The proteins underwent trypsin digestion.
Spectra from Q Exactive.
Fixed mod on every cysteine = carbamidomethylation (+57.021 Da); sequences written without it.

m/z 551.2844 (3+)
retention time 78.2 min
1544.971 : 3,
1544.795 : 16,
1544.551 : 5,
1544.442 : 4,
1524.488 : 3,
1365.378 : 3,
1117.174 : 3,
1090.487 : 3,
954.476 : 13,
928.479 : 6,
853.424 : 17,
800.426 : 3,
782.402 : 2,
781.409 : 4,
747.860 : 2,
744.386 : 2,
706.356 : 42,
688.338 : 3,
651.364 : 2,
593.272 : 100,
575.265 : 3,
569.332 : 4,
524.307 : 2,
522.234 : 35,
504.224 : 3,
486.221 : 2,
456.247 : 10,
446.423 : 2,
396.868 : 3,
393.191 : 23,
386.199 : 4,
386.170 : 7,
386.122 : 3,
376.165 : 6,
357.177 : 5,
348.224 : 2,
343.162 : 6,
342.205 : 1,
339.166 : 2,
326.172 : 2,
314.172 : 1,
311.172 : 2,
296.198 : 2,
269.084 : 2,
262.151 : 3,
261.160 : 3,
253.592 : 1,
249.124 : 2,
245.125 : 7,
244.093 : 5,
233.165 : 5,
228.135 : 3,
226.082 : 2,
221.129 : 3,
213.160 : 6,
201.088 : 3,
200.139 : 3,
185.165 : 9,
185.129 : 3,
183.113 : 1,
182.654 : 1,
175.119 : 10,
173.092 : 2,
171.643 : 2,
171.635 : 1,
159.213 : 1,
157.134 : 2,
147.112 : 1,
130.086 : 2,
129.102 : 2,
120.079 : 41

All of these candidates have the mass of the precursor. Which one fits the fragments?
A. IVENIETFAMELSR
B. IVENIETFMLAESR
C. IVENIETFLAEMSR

IVENIETFLAEMSR, choice C. In terms of matched b and y ions, the counts are 9 for A, 9 for B and 12 for C.

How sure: confident
Ions assigned: 120.079 (imm(F)), 157.134 (internal LA-CO), 173.092 (internal AE-CO), 175.119 (y1), 185.129 (internal LA), 185.165 (a2), 200.139 (internal NI-CO), 201.088 (internal AE), 213.160 (b2), 221.129 (internal TF-CO), 226.082 (internal EN-H2O), 228.135 (internal NI), 233.165 (internal FL-CO), 244.093 (internal EN), 245.125 (y2-NH3), 249.124 (internal TF), 261.160 (internal FL), 262.151 (y2), 314.172 (internal LAE), 339.166 (internal ENI-H2O), 342.205 (b3), 343.162 (internal VEN), 357.177 (internal ENI), 376.165 (y3-NH3), 393.191 (y3), 456.247 (b4), 486.221 (internal ENIE), 504.224 (y4-H2O), 522.234 (y4), 569.332 (b5), 575.265 (y5-H2O), 593.272 (y5), 688.338 (y6-H2O), 706.356 (y6), 781.409 (b7-H2O), 782.402 (b7-NH3), 853.424 (y7), 928.479 (b8-H2O), 954.476 (y8)